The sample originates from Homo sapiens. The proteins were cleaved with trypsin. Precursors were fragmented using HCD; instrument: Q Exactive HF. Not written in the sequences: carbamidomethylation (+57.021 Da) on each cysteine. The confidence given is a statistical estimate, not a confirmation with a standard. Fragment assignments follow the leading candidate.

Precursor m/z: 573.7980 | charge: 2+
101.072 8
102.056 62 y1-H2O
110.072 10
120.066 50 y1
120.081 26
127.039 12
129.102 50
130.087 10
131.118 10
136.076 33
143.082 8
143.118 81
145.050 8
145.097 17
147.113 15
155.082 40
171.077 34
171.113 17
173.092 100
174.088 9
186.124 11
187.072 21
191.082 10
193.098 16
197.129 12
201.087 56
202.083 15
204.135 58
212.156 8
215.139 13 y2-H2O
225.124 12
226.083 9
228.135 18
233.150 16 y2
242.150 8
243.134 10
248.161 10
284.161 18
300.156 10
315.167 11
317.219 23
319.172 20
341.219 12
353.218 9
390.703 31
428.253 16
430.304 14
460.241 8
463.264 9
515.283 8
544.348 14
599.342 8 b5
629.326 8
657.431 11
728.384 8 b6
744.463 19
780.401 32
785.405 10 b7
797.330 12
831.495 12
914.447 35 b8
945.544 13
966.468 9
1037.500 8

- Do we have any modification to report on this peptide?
  Nope.

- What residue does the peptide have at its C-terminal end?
  It is threonine (T).

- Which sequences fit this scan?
  1. KVEELEGEIT (prob. 99%)

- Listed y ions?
  y1 and y2.

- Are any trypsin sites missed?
  1 missed, following K1.